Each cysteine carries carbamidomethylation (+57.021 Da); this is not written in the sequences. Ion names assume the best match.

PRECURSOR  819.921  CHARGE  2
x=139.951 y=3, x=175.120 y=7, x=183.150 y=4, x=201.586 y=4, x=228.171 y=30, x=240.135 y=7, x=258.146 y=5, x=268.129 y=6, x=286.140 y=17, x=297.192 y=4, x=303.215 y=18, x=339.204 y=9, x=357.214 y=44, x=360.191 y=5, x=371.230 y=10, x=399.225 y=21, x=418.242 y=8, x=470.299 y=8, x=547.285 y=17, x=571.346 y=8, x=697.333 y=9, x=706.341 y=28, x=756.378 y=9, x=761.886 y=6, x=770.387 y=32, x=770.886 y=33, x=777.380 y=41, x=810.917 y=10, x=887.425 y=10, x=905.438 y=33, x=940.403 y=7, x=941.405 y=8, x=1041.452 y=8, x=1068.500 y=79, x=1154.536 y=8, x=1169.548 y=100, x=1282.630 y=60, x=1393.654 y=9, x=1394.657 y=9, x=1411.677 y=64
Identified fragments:
m/z 303.215: y2
m/z 418.242: y3
m/z 547.285: y4
m/z 777.380: y6
m/z 905.438: y7
m/z 1068.500: y8
m/z 1169.548: y9
m/z 1282.630: y10
m/z 1411.677: y11
m/z 706.341: y11^2
m/z 770.387: y12^2
m/z 228.171: b2
m/z 357.214: b3
m/z 470.299: b4
m/z 571.346: b5
m/z 887.425: y7-18
m/z 1393.654: y11-18
m/z 1394.657: y11-17
m/z 697.333: y11-18^2
m/z 339.204: b3-18
m/z 810.917: precursor-18^2
m/z 240.135: internal-KE-18
m/z 258.146: internal-KE
m/z 371.230: internal-KEL
m/z 770.886: y12^2 M+1
ID: VKELTYQTEEDRK
Chance of being right: 99%
Modifications: none
Calculated mass: 1637.8261 Da
Bond coverage: 10 of 12
Observed mass: 1637.827 Da
Stretches of unproven order: T8-E9, R12-K13

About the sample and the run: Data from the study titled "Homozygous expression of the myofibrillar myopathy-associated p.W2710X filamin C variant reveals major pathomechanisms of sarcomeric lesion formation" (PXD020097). The specimen is from Mus musculus. Recorded for this sample: material: soleus muscle fiber sarcoplasm, laser-microdissected; extract: tryptic digest. Protease: trypsin. Recorded on Q Exactive.